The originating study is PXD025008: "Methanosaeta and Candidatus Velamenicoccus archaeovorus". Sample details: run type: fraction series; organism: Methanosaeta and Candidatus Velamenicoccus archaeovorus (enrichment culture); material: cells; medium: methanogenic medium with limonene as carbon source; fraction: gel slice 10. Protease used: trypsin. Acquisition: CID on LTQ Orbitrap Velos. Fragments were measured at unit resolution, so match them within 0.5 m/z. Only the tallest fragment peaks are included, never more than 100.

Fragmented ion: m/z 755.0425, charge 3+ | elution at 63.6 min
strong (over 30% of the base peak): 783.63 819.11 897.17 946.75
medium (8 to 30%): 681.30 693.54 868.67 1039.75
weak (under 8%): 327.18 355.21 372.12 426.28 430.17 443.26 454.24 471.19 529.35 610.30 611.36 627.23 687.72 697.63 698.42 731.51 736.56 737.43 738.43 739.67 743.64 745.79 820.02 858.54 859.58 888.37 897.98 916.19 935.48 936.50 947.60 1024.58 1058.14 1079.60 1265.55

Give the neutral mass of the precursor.
The m/z less the proton mass (1.00728), all multiplied by 3, is 2262.106 Da.

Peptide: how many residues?
21 residues.

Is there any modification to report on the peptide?
Modifications to report: none.

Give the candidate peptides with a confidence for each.
ANWVGVAGDFNSWKPDSLTAK - 99%

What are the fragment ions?
697.63 → y12++
783.63 → y14++
819.11 → y15++
868.67 → y16++
897.17 → y17++
946.75 → y18++
1039.75 → y19++
693.54 → y19+++
372.12 → b3+
471.19 → b4+
627.23 → b6+
698.42 → b7+
681.30 → b7-NH3+
737.43 → b8-H2O+

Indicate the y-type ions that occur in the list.
y12, y14, y15, y16, y17, y18 and y19.

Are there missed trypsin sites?
No, none.

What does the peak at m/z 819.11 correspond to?
That peak, m/z 819.11, is y15++: the last 15 residues (AGDFNSWKPDSLTAK), charge 2+.